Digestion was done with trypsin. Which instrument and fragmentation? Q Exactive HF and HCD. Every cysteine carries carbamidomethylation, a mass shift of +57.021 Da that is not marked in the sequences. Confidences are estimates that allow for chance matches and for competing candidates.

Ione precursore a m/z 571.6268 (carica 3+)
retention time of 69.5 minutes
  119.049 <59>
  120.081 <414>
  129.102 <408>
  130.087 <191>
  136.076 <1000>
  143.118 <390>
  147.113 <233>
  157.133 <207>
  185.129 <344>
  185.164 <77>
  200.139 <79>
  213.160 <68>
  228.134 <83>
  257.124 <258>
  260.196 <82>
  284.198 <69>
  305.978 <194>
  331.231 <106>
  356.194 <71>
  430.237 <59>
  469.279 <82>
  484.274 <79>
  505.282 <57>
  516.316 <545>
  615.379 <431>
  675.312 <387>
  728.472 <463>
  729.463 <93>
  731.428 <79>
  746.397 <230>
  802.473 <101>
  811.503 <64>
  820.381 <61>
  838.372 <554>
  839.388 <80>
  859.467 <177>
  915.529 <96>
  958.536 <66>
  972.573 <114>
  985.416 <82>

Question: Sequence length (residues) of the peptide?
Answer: Its length is 15 residues.

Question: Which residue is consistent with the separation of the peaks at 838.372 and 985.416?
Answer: The peaks are 147.044 apart, matching methionine (M) with oxidation with residue mass 147.035.

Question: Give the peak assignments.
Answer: 129.10 y1-H2O, 130.09 y1-NH3, 136.08 immonium Y, 147.11 y1, 157.13 internal AI-CO, 185.13 internal AI, 185.16 internal LV-CO, 213.16 internal LV, 257.12 internal GQA, 260.20 y2, 331.23 y3, 356.19 internal VGQA, 516.32 y5, 615.38 y6, 675.31 b6, 728.47 y7, 811.50 y8-CH4SO, 820.38 b7-H2O, 838.37 b7, 985.42 b8

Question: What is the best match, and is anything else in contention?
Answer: KTCDGLYM[Oxidation]LVGQAIK [high]